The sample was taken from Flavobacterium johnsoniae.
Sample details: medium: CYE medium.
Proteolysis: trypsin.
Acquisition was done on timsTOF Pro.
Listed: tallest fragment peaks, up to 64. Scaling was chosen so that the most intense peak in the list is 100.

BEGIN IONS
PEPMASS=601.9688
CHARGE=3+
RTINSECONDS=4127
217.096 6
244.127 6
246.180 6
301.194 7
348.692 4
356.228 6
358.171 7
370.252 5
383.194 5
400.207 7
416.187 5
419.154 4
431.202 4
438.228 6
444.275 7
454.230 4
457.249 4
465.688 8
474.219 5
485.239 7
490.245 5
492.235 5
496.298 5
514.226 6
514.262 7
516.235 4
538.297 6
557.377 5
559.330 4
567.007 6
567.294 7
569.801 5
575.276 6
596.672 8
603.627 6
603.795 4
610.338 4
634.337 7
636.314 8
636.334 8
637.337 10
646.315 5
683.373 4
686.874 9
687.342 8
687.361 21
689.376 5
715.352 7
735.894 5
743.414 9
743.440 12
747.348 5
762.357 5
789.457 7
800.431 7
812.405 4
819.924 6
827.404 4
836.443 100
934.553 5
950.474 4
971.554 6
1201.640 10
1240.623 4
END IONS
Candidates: unidentified